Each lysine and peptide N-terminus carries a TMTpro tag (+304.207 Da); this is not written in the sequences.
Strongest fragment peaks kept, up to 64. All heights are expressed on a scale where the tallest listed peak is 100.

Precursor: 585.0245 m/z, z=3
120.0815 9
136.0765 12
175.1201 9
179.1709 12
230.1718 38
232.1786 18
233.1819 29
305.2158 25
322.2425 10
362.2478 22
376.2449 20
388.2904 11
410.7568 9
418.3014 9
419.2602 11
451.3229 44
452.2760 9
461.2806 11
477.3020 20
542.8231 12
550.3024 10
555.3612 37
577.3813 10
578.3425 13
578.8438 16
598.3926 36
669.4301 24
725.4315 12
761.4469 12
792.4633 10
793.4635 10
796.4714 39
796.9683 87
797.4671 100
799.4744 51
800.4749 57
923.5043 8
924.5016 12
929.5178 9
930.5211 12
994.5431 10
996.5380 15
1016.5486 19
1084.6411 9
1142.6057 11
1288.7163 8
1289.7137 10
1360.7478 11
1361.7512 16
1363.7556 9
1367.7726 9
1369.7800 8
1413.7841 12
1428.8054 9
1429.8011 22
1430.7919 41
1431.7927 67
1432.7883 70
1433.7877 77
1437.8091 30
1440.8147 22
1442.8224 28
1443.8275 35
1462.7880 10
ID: KSEMAFK
Estimated confidence: firm, 99%
Elemental formula: C61[13C]21H136N12[15N]6O20S
Theoretical neutral mass: 1752.0426 Da
Error: +5.2 ppm
Cleavages seen: 6 of 6
Protein match: Melanoma-associated antigen D1 (Maged1, Q9QYH6)
Protein positions: 142-148
Taxon: Mus musculus
Stretches of unproven order: none
Matched peaks:
120.0815 9 immonium F
136.0765 12 unknown
175.1201 9 unknown
179.1709 12 unknown
230.1718 38 unknown
232.1786 18 unknown
233.1819 29 unknown
305.2158 25 whole tag
322.2425 10 unknown
362.2478 22 unknown
376.2449 20 unknown
388.2904 11 unknown
410.7568 9 unknown
418.3014 9 unknown
419.2602 11 unknown
451.3229 44 y1
452.2760 9 unknown
461.2806 11 unknown
477.3020 20 b3(2+)
542.8231 12 b4(2+)
550.3024 10 unknown
555.3612 37 unknown
577.3813 10 unknown
578.3425 13 b5(2+)
578.8438 16 b5(2+) isotope
598.3926 36 y2
669.4301 24 y3
725.4315 12 unknown
761.4469 12 unknown
792.4633 10 unknown
793.4635 10 unknown
796.4714 39 unknown
796.9683 87 unknown
797.4671 100 unknown
799.4744 51 unknown
800.4749 57 y4
923.5043 8 unknown
924.5016 12 unknown
929.5178 9 y5
930.5211 12 unknown
994.5431 10 unknown
996.5380 15 unknown
1016.5486 19 y6
1084.6411 9 b4
1142.6057 11 unknown
1288.7163 8 unknown
1289.7137 10 unknown
1360.7478 11 unknown
1361.7512 16 unknown
1363.7556 9 unknown
1367.7726 9 unknown
1369.7800 8 unknown
1413.7841 12 unknown
1428.8054 9 unknown
1429.8011 22 unknown
1430.7919 41 unknown
1431.7927 67 unknown
1432.7883 70 unknown
1433.7877 77 unknown
1437.8091 30 unknown
1440.8147 22 unknown
1442.8224 28 unknown
1443.8275 35 unknown
1462.7880 10 unknown

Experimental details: Material from Mus musculus was analysed. Experimental condition: run type: fraction series; material: hippocampus; fraction: 15. The proteins were cleaved with trypsin. Fragment spectra were generated by HCD and measured on Orbitrap Exploris 480.